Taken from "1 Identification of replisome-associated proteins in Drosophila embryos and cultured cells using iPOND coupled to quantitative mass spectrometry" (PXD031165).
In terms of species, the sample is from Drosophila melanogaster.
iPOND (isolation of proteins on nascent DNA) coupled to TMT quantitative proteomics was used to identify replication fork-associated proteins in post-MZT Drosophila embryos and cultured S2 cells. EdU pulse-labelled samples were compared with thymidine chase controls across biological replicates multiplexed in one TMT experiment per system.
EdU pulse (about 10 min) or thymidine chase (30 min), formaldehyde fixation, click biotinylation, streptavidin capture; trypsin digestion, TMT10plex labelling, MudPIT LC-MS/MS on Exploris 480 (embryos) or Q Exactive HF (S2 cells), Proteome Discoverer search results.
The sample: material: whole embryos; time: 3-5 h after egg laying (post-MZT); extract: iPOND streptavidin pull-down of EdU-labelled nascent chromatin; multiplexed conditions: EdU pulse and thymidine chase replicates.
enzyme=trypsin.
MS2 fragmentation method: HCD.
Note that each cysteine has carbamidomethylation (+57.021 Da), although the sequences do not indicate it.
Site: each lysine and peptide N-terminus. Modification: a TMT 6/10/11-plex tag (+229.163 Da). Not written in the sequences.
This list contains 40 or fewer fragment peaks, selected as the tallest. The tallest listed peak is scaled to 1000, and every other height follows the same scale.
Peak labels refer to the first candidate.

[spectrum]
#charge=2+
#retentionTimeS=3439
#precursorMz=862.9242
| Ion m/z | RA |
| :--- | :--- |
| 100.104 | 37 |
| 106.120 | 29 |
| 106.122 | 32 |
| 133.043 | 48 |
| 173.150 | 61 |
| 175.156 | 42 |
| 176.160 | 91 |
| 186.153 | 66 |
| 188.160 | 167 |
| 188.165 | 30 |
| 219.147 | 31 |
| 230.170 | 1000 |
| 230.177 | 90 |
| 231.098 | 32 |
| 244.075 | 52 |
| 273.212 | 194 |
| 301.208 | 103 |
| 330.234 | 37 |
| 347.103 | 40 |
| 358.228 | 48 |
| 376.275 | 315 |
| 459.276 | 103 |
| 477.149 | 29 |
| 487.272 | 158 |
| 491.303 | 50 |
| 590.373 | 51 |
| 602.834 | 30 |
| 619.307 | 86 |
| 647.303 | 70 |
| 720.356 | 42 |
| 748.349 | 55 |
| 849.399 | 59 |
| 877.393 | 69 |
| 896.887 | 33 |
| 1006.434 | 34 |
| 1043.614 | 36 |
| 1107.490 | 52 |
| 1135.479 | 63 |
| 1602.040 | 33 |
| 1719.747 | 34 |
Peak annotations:
cleaved tag: 230.170
y1: 376.275
a1: 273.212
b3: 487.272
b1: 301.208
a3: 459.276
a4: 619.307
b4: 647.303
b6: 877.393
b8: 1135.479
a6: 849.399
b5: 748.349
a8: 1107.490
y3: 590.373
y2: 491.303
b2: 358.228
imm C(cam): 133.043
a5: 720.356
internal GEC: 347.103
a2: 330.234
b7: 1006.434
Interpretation: AGECTEEEVDK
Confidence: 0.99
Mods: only the fixed ones
Error: -0.1 ppm
Bonds covered: 10 of 10
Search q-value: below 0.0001
Order not shown by the fragments: none